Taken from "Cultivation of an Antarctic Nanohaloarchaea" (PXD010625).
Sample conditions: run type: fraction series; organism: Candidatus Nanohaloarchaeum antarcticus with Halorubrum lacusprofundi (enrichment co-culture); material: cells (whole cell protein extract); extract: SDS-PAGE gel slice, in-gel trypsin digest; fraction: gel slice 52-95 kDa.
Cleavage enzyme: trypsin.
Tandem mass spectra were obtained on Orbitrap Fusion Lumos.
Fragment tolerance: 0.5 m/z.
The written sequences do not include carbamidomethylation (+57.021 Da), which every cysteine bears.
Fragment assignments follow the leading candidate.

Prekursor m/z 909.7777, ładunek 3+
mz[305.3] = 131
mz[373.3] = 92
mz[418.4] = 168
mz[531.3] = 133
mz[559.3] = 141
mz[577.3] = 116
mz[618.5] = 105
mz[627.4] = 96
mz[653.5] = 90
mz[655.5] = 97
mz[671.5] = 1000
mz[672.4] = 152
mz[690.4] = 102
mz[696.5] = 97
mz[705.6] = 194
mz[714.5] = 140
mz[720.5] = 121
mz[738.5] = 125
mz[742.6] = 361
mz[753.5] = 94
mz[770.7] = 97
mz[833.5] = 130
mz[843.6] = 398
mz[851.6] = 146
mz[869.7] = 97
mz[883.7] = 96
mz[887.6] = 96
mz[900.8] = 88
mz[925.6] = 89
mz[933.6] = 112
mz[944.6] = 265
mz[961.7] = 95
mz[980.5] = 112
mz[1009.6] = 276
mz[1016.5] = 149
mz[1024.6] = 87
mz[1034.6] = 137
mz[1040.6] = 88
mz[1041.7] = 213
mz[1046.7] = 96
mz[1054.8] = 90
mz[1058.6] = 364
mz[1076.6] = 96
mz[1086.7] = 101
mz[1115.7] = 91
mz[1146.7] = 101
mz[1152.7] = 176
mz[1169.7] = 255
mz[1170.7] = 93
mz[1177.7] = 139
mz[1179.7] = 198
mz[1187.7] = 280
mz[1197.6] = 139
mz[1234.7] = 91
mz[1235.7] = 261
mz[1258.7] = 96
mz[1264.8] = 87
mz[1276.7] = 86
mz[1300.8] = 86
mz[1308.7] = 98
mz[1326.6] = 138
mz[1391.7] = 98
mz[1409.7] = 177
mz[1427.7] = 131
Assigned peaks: y3 305.3 | y4 418.4 | b4-H2O 559.3 | b4 577.3 | y7-H2O 653.5 | y7 671.5 | b5 690.4 | b11++ 714.5 | y8 742.6 | y9 843.6 | b14-H2O++ 883.7 | b7 933.6 | y10 944.6 | b8-H2O 1016.5 | b8 1034.6 | y11-NH3 1041.7 | y11 1058.6 | b20-H2O++ 1146.7 | y12 1187.7 | b9 1197.6 | y13 1300.8 | b10-H2O 1308.7 | b10 1326.6 | b11-H2O 1409.7 | b11 1427.7
Hits: {"EM[+15.9949]NWIKDTYETLENTTAPGVITGK": "98%"}
Modifications: oxidation on M2
Formula: C119H187N29O42S
Calculated monoisotopic mass: 2726.3109 Da
Precursor mass error: +0.1 ppm
Intensity explained: 52%